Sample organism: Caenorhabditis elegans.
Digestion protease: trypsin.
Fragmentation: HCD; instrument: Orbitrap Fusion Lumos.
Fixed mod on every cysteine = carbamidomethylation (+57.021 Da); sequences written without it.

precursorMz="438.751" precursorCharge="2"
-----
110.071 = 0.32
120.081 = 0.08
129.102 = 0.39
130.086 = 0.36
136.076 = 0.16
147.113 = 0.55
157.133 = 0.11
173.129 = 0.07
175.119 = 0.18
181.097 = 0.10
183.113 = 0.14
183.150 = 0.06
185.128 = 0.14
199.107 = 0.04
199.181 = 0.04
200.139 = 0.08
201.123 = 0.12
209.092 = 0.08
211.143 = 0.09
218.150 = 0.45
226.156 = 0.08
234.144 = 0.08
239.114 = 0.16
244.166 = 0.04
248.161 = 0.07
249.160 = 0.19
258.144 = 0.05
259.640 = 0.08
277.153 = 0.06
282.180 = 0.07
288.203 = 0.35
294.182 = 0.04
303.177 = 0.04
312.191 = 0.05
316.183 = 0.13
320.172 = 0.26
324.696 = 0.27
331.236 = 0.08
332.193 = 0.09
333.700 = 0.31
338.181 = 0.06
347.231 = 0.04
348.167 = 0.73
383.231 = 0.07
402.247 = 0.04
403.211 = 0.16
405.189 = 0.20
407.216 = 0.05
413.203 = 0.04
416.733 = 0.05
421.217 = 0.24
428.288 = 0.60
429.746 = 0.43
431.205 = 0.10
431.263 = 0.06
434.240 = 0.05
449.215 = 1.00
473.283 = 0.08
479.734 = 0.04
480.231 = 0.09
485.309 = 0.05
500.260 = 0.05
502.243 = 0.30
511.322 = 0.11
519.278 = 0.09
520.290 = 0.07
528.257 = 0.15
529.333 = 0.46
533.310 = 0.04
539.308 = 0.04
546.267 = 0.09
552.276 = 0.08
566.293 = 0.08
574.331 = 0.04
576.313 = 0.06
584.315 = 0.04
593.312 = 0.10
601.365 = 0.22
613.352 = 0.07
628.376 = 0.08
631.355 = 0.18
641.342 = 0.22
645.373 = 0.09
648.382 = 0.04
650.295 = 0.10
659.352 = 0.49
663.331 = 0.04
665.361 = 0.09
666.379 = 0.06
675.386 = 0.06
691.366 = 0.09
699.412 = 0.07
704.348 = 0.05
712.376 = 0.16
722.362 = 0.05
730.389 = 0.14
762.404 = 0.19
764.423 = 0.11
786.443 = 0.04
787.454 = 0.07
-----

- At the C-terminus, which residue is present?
  Lysine, i.e. K.

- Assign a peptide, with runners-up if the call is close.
  [Gln->pyro-Glu]-QVHTPLAK
Estimated confidence: 0.99
Alternatives: none

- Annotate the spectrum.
  147.113 y1 | 218.150 y2 | 331.236 y3 | 428.288 y4 | 529.333 y5 | 333.700 y6++ | 383.231 y7++ | 348.167 b3 | 449.215 b4 | 546.267 b5 | 659.352 b6 | 730.389 b7 | 129.102 y1-H2O | 130.086 y1-NH3 | 200.139 y2-H2O | 201.123 y2-NH3 | 511.322 y5-H2O | 648.382 y6-H2O | 324.696 y6-H2O++ | 431.205 b4-H2O | 528.257 b5-H2O | 641.342 b6-H2O | 712.376 b7-H2O | 183.113 a2 | 320.172 a3 | 421.217 a4 | 631.355 a6 | 429.746 precursor-H2O++ | 157.133 internal LA-CO | 181.097 internal TP-H2O | 183.150 internal PL-CO | 185.128 internal LA | 199.107 internal TP | 211.143 internal PL | 239.114 internal HT | 282.180 internal PLA | 294.182 internal TPL-H2O | 312.191 internal TPL | 338.181 internal VHT | 110.071 imm. H

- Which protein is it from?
  Serine hydroxymethyltransferase (mel-32, P50432), residues 28 to 35.

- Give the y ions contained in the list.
  y1, y2, y3, y4, y5, y6 and y7.

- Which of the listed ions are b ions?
  b3, b4, b5, b6 and b7.

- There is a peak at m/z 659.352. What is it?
  That peak, m/z 659.352, is b6: the first 6 residues (QVHTPL), charge 1+.